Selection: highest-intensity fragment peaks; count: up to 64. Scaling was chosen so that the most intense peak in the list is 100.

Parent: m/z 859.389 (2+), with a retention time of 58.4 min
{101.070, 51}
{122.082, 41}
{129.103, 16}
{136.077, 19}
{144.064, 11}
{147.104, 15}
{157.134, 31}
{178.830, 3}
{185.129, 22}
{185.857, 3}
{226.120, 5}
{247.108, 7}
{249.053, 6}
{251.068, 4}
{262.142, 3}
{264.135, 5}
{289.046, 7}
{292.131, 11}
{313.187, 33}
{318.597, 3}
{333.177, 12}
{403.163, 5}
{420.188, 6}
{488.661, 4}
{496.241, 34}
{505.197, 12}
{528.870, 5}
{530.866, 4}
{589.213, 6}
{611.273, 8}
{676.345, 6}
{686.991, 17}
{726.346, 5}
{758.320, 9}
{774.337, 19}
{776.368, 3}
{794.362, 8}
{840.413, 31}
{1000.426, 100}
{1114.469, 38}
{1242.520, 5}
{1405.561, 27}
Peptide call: ALQYQNPEYDYGEK (99%)
Explained intensity: 65%; Bonds covered: 9 of 13; Measured neutral mass: 1716.763 Da; Order not fixed by the main ion series: A1-L2, P7-E8, G12-K14
Fragment assignments:
{101.070, 51} immonium Q
{122.082, 41} unknown
{129.103, 16} y1-H2O
{136.077, 19} immonium Y
{144.064, 11} unknown
{147.104, 15} unknown
{157.134, 31} a2
{178.830, 3} unknown
{185.129, 22} b2
{185.857, 3} unknown
{226.120, 5} unknown
{247.108, 7} unknown
{249.053, 6} unknown
{251.068, 4} unknown
{262.142, 3} unknown
{264.135, 5} internal QY-CO
{289.046, 7} unknown
{292.131, 11} internal QY
{313.187, 33} b3
{318.597, 3} unknown
{333.177, 12} y3
{403.163, 5} unknown
{420.188, 6} internal QYQ
{488.661, 4} unknown
{496.241, 34} y4
{505.197, 12} internal PEYD
{528.870, 5} unknown
{530.866, 4} unknown
{589.213, 6} unknown
{611.273, 8} y5
{676.345, 6} unknown
{686.991, 17} unknown
{726.346, 5} unknown
{758.320, 9} y12-H2O++
{774.337, 19} y6
{776.368, 3} unknown
{794.362, 8} unknown
{840.413, 31} unknown
{1000.426, 100} y8
{1114.469, 38} y9
{1242.520, 5} y10
{1405.561, 27} unknown

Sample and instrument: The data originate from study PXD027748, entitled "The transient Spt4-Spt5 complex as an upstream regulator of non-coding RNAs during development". The sample under study is from Paramecium tetraurelia. Digested with trypsin. These spectra were measured on Q Exactive.